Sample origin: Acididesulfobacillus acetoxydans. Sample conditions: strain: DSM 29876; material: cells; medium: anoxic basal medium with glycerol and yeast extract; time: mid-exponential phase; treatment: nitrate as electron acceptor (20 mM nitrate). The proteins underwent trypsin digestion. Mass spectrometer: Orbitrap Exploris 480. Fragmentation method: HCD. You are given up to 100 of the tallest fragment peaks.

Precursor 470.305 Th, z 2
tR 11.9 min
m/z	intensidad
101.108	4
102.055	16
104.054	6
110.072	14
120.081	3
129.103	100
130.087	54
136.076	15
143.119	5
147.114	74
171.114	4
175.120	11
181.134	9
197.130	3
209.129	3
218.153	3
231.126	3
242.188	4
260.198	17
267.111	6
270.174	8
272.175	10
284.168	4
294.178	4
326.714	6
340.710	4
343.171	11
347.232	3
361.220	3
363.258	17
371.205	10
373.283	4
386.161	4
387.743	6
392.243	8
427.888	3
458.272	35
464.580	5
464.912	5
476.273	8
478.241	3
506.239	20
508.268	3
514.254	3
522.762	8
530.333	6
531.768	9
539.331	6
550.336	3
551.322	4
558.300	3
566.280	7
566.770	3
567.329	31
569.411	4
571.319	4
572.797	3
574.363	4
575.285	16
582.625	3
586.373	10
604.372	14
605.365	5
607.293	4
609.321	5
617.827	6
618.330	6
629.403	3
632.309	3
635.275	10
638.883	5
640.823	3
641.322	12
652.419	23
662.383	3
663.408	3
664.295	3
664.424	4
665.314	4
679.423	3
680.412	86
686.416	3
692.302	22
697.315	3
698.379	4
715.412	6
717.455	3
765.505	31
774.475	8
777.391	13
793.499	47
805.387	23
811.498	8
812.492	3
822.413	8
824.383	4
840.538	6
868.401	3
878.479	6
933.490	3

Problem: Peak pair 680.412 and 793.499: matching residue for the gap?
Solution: Observed 113.087, residue mass 113.084, matched to leucine or isoleucine (L/I).

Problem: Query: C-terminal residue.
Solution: Lysine (K).

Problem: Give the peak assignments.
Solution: y1 +K at 147.114 | y2 +L at 260.198 | y3 +L at 373.283 | y5 +PV at 569.411 | y6++ +R at 363.258 | y7 +D at 840.538 | b3 +VDR at 371.205 | b5 +PV at 567.329 | b5++ at 284.168 | b6 +L at 680.412 | b6++ at 340.710 | b7 +L at 793.499 | y1-H2O at 129.103 | y1-NH3 at 130.087 | y2-H2O at 242.188 | a5 at 539.331 | a6 at 652.419 | a7 at 765.505 | K immonium at 101.108

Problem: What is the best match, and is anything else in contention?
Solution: VDRPVLLK
Posterior probability: 99%
Likely interfering peptide: RGEYEGLKESIK (3+, m/z 470.25): y3 at 347.232 | y4 at 476.273 | b4 at 506.239 | y5 at 604.372 | b6 at 692.302 | y6 at 717.455 | y7 at 774.475 | b7 at 805.387 | b8 at 933.490